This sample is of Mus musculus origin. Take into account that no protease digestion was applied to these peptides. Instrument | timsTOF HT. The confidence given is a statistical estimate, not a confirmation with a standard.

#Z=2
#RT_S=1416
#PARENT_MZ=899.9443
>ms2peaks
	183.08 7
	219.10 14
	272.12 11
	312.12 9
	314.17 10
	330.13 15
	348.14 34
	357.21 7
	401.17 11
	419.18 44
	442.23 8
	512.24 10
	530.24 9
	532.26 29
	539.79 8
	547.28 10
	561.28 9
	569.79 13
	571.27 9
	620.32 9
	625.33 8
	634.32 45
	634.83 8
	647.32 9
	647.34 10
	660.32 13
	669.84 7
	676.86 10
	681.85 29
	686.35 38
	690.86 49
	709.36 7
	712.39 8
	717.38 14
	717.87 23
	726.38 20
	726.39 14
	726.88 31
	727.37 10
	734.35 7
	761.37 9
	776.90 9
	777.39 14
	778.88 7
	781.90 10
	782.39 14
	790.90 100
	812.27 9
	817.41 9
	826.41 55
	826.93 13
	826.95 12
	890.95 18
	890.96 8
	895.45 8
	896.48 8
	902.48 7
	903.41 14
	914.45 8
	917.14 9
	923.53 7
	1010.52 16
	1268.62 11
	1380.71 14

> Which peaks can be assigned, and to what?
219.10: y2+; 348.14: y3+; 419.18: y4+; 532.26: y5+; 660.32: y6+; 903.41: y8+; 778.88: y14++; 530.24: b5+; 686.35: b6+; 896.48: b8+; 1010.52: b9+; 634.32: b11++; 1380.71: b12+; 690.86: b12++; 726.38: b13++; 790.90: b14++; 826.41: b15++; 330.13: y3-H2O+; 401.17: y4-H2O+; 512.24: b5-H2O+; 561.28: b10-H2O++; 681.85: b12-H2O++; 717.38: b13-H2O++; 717.87: b13-NH3++; 781.90: b14-H2O++; 782.39: b14-NH3++; 817.41: b15-H2O++; 890.95: parent-H2O++; 314.17: internal-IAE; 442.23: internal-EQIA; 726.88: b13++ isotope

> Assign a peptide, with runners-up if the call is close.
1. ELSAERPLNEQIAEAE [confident]

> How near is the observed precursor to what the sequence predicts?
Calculation gives m/z 899.9445, hence an error of -0.2 ppm.

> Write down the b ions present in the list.
b5, b6, b8, b9, b11, b12, b13, b14 and b15.